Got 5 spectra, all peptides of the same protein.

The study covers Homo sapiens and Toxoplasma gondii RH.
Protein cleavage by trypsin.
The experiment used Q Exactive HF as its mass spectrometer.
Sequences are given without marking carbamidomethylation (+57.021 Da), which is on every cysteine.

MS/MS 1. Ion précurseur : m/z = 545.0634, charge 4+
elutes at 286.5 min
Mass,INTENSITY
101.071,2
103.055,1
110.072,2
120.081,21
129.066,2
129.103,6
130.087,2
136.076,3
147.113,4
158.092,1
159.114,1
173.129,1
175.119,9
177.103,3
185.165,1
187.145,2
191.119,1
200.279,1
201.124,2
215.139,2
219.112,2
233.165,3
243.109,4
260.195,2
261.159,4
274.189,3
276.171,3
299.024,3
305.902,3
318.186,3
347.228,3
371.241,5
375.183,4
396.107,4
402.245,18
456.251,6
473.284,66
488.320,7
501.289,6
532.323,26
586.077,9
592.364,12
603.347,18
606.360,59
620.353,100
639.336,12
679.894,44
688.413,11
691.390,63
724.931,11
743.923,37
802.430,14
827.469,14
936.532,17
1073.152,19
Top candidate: KFLVDIERPLFQAFAQVR, high, 99%
Matched peaks: y1+ (175.119) | y2+ (274.189) | y3+ (402.245) | y4+ (473.284) | y5+ (620.353) | y6+ (691.390) | b2+ (276.171) | b4+ (488.320) | b5+ (603.347) | b8++ (501.289) | b10++ (606.360) | b11++ (679.894) | b12++ (743.923) | y1-NH3+ (158.092) | y4-NH3+ (456.251) | y7-NH3+ (802.430) | b3-H2O+ (371.241) | b7-H2O+ (827.469) | int. AF-CO (191.119) | int. AF (219.112) | int. FL-CO (233.165) | int. FL (261.159) | imm Q (101.071) | imm F (120.081)

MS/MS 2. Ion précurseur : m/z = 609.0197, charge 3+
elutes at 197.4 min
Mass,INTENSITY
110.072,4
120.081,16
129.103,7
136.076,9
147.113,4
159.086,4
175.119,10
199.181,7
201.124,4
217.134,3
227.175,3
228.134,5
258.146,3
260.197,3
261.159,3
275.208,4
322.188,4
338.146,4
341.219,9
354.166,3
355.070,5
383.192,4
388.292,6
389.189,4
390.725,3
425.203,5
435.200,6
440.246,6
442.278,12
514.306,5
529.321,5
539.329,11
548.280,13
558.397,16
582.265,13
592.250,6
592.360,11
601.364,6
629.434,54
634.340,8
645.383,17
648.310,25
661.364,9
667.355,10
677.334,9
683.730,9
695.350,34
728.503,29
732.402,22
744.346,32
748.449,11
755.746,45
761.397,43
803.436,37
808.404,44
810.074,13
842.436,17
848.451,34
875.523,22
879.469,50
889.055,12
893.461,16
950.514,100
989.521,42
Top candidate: FPAHELIAAM[Oxidation]VAAVLKK, high, 99%
Matched peaks: y1+ (147.113) | y2+ (275.208) | y3+ (388.292) | y5+ (558.397) | y6+ (629.434) | y7+ (728.503) | b5+ (582.265) | b6+ (695.350) | b8+ (879.469) | b9+ (950.514) | y1-H2O+ (129.103) | b6-H2O+ (677.334) | a2+ (217.134) | a6+ (667.355) | int. AHE (338.146) | int. VAAV (341.219) | int. PAHE (435.200) | int. PAHEL (548.280) | int. PAHELI (661.364) | imm H (110.072) | imm F (120.081)

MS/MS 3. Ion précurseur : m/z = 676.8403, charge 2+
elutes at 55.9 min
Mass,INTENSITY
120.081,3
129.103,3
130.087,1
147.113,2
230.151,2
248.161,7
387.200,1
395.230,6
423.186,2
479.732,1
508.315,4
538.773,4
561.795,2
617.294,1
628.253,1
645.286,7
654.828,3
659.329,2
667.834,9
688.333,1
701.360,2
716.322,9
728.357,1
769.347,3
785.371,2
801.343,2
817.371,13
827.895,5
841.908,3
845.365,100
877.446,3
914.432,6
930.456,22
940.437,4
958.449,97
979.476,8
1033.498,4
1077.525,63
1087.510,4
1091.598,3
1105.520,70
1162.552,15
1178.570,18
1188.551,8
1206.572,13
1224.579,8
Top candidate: TEREEAELFTK, high, 99%
Matched peaks: y1+ (147.113) | y2+ (248.161) | y3+ (395.230) | y4+ (508.315) | y9++ (561.795) | b3+ (387.200) | b5+ (645.286) | b6+ (716.322) | b7+ (845.365) | b7++ (423.186) | b8+ (958.449) | b8++ (479.732) | b9+ (1105.520) | b10+ (1206.572) | y1-H2O+ (129.103) | y1-NH3+ (130.087) | y2-H2O+ (230.151) | b5-NH3+ (628.253) | b8-H2O+ (940.437) | b9-H2O+ (1087.510) | b10-H2O+ (1188.551) | a5+ (617.294) | a6+ (688.333) | a7+ (817.371) | a8+ (930.456) | a9+ (1077.525) | a10+ (1178.570) | prec-H2O++ (667.834) | imm F (120.081)

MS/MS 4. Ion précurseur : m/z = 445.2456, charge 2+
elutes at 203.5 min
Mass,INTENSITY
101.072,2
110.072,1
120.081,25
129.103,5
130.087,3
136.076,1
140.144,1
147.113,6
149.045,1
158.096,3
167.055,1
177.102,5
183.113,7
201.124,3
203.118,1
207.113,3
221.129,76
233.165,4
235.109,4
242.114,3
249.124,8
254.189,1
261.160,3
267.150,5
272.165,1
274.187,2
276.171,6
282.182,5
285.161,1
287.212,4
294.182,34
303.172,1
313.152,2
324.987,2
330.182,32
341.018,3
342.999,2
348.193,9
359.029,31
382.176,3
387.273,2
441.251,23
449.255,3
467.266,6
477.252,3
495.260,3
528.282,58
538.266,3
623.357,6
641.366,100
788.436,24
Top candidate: TFLSFFK, high, 99%
Matched peaks: y1+ (147.113) | y2+ (294.182) | y3+ (441.251) | y4+ (528.282) | y5+ (641.366) | y6+ (788.436) | b2+ (249.124) | y1-H2O+ (129.103) | y1-NH3+ (130.087) | y2-H2O+ (276.171) | y5-H2O+ (623.357) | a2+ (221.129) | int. LS-H2O (183.113) | int. LS (201.124) | int. SF-CO (207.113) | int. FL-CO (233.165) | int. SF (235.109) | int. FL (261.160) | int. FLS-H2O (330.182) | int. FLS (348.193) | int. SFF (382.176) | int. FLSF (495.260) | imm F (120.081)

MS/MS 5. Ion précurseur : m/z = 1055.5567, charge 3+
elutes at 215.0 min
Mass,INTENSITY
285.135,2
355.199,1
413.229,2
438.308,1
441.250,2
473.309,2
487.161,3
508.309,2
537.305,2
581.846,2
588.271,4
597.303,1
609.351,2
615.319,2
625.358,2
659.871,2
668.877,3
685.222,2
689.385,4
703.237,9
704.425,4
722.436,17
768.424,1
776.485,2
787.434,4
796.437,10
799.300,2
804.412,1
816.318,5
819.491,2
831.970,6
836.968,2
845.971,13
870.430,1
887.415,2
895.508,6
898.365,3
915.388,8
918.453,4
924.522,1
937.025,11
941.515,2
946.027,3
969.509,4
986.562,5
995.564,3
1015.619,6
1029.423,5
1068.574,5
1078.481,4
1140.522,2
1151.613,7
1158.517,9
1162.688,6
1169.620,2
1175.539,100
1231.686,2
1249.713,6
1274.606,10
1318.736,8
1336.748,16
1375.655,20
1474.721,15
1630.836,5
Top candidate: HFKPVLPPVFSSPTGVVTVPCNDTDLVNK, high, 99%
Matched peaks: y4+ (473.309) | y6+ (689.385) | y7+ (804.412) | y8+ (918.453) | y9+ (1078.481) | y10+ (1175.539) | y10++ (588.271) | y11+ (1274.606) | y12+ (1375.655) | y13+ (1474.721) | b2+ (285.135) | b3+ (413.229) | b5+ (609.351) | b6+ (722.436) | b7+ (819.491) | b9+ (1015.619) | b9++ (508.309) | b10+ (1162.688) | b10++ (581.846) | b11+ (1249.713) | b11++ (625.358) | b12+ (1336.748) | b12++ (668.877) | b15++ (796.437) | b16++ (845.971) | b17++ (895.508) | b18++ (946.027) | b19++ (995.564) | y10-NH3+ (1158.517) | b6-H2O+ (704.425) | b12-H2O+ (1318.736) | b12-H2O++ (659.871) | b15-H2O++ (787.434) | b16-H2O++ (836.968) | b18-H2O++ (937.025) | b19-H2O++ (986.562) | int. PTGV (355.199) | int. KPVL (438.308) | int. PPVF (441.250) | int. PCND (487.161) | int. PPVFSS (615.319) | int. PCNDTD (703.237)

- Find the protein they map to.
  Pyrophosphate--fructose 6-phosphate 1-phosphotransferase (BN1205_067980, B9Q857, Toxoplasma gondii).

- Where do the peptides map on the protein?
  TFLSFFK (2-8), HFKPVLPPVFSSPTGVVTVPCNDTDLVNK (55-83), KFLVDIERPLFQAFAQVR (542-559), TEREEAELFTK (744-754), FPAHELIAAMVAAVLKK (1026-1042).

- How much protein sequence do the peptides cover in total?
  That is 82 of 1225 residues, so 7%.